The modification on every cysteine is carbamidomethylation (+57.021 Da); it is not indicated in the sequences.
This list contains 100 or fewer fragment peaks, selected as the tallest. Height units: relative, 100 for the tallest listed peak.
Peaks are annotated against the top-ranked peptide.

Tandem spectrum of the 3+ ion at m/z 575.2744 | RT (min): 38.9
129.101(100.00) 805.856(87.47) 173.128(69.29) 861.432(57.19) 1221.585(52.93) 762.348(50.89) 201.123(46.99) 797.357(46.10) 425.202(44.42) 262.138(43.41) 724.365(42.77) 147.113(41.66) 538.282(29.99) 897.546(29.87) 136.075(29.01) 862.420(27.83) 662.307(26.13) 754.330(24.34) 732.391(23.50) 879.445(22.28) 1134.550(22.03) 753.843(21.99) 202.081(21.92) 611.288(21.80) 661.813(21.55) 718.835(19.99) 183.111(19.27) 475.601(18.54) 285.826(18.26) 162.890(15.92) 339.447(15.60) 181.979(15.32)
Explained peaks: 129.101: y_1-H2O, 805.856: y_13^2, 173.128: a_2, 861.432: y_6, 762.348: y_12^2, 201.123: b_2, 797.357: y_13-NH3^2, 425.202: y_3, 262.138: y_2, 724.365: y_5, 147.113: y_1, 538.282: y_4, 136.075: imm Y, 1134.550: y_8, 753.843: y_12-NH3^2, 202.081: internal SN, 611.288: y_9^2, 661.813: y_10^2, 718.835: y_11^2, 183.111: b_2-H2O
Likeliest peptide: ISSNTSCIHWLYDK
Assignment confidence: 99%
Alternative assignments: none
Modified residues: only the fixed ones | Monoisotopic mass: 1722.8036 Da | Precursor error: -1.3 ppm | Matched intensity: 74% | Backbone bonds with an ion: 12 of 13 | Precursor neutral mass: 1722.801 Da

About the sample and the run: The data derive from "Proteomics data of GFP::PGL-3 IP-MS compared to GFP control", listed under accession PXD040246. organism=Caenorhabditis elegans. The protein sample was treated with trypsin for digestion. Run on Orbitrap Exploris 480, fragmented with HCD.